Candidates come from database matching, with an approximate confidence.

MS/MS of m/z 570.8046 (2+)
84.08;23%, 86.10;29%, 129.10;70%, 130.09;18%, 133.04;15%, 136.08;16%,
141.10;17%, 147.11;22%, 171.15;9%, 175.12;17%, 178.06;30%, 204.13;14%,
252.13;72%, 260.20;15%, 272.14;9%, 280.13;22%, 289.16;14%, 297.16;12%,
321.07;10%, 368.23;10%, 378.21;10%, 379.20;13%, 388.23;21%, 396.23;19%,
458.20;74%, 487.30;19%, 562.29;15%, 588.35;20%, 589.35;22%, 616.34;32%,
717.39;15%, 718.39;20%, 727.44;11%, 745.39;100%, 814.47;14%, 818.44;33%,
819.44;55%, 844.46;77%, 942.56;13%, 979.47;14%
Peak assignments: no ion series assigned
Assignment: unidentified
Measured neutral mass: 1139.595 Da

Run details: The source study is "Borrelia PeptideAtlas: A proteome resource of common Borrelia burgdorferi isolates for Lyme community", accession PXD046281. This sample is of Borreliella burgdorferi origin. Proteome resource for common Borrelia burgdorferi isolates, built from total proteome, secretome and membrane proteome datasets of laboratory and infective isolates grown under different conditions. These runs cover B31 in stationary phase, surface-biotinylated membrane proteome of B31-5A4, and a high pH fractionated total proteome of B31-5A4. Experimental condition: run type: fraction series; strain: B31-5A4; extract: total proteome, high pH reversed-phase fractionation; fraction: fraction 8.